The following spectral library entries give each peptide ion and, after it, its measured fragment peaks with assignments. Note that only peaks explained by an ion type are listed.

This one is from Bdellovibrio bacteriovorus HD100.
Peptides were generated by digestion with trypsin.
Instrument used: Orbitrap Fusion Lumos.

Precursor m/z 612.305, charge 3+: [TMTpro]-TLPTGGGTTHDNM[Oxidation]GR
	341.16;14 [y6-CH4SO++]
	373.15;29 [y6++]
	406.26;32 [b1]
	429.22;14 [y4-CH4SO]
	501.33;13 [b2-H2O]
	519.35;100 [b2]
	544.25;27 [y5-CH4SO]
	559.74;15 [y11++]
	590.97;29 [prec-CH4SO+++]
	608.25;26 [y5]
	681.30;17 [y6-CH4SO]
	745.31;18 [y6]
	782.35;15 [y7-CH4SO]
	888.51;14 [b7]
	1054.47;15 [y11-CH4SO]
	1118.47;11 [y11]
	1155.51;16 [y12-CH4SO]
	1219.51;11 [y12]
	1252.56;22 [y13-CH4SO]
Assignment confidence: 99%

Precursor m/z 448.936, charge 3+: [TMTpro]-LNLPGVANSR
	155.08;9 [int. PG]
	202.08;2 [int. NS]
	245.12;2 [y2-NH3]
	254.15;4 [int. PGV]
	262.15;2 [y2]
	305.21;12 [whole tag]
	350.69;16 [y7++]
	376.19;5 [y3]
	390.30;5 [a1]
	418.30;27 [b1]
	430.20;3 [y4-NH3]
	447.23;25 [y4]
	504.35;12 [a2]
	529.27;2 [y5-NH3]
	532.34;100 [b2]
	546.30;12 [y5]
	585.31;3 [y6-H2O]
	586.29;2 [y6-NH3]
	603.32;67 [y6]
	617.43;13 [a3]
	645.42;20 [b3]
	682.36;3 [y7-H2O]
	683.35;6 [y7-NH3]
	700.37;55 [y7]
	799.50;4 [b5]
Assignment confidence: 99%

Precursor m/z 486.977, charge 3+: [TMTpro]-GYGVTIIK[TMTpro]
	187.14;13 [int. TI-CO]
	201.12;1 [int. VT]
	215.14;4 [int. TI]
	282.70;2 [y2++]
	305.21;7 [whole tag]
	362.23;10 [b1]
	451.32;100 [y1]
	497.30;4 [a2]
	525.30;20 [b2]
	564.40;83 [y2]
	582.32;75 [b3]
	653.39;19 [a4]
	677.49;11 [y3]
	681.39;41 [b4]
	754.44;3 [a5]
	764.42;47 [b5-H2O]
	778.53;3 [y4]
	782.44;43 [b5]
	867.53;2 [a6]
	877.51;4 [b6-H2O]
	895.52;5 [b6]
Assignment confidence: 99%

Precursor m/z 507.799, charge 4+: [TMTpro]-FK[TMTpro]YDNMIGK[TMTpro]
	279.10;3 [int. YD]
	305.21;8 [whole tag]
	442.80;32 [b2++]
	451.32;10 [y1]
	452.28;7 [b1]
	524.33;7 [b3++]
	581.84;44 [b4++]
	621.43;14 [y3]
	638.86;100 [b5++]
	704.38;11 [b6++]
	711.40;3 [int. K[TMTpro]YD]
	752.46;2 [y4]
Assignment confidence: 99%

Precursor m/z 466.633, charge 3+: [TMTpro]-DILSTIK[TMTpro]
	282.70;2 [y2++]
	305.21;5 [whole tag]
	420.24;49 [b1]
	451.32;100 [y1]
	505.33;11 [a2]
	533.32;73 [b2]
	564.40;22 [y2]
	618.41;3 [a3]
	646.41;39 [b3]
	665.45;4 [y3]
	705.44;1 [a4]
	715.43;19 [b4-H2O]
	733.44;8 [b4]
	752.48;6 [y4]
	806.49;1 [a5]
	816.48;11 [b5-H2O]
	834.49;4 [b5]
Assignment confidence: 95%

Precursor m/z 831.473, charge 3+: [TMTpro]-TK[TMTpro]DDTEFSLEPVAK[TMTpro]
	305.21;6 [whole tag]
	359.74;9 [y4++]
	406.26;3 [b1]
	419.78;2 [b2++]
	451.32;28 [y1]
	477.30;11 [b3++]
	522.36;45 [y2]
	534.81;27 [b4++]
	585.34;4 [b5++]
	621.42;11 [y3]
	649.86;28 [b6++]
	718.48;100 [y4]
	723.39;25 [b7++]
	757.90;18 [b8-H2O++]
	758.40;20 [b8-H2O++ isotope]
	766.91;42 [b8++]
	814.44;12 [b9-H2O++]
	814.95;15 [b9-H2O++ isotope]
	823.45;14 [b9++]
	847.52;13 [y5]
	887.97;40 [b10++]
	936.50;3 [b11++]
	937.00;6 [b11++ isotope]
	953.59;2 [b3]
	960.60;5 [y6]
	1047.64;6 [y7]
	1068.62;4 [b4]
	1298.71;3 [b6]
	1445.78;2 [b7]
	1532.81;2 [b8]
	1645.89;2 [b9]
	1774.93;5 [b10]
	1775.94;8 [b10 isotope]
Assignment confidence: 99%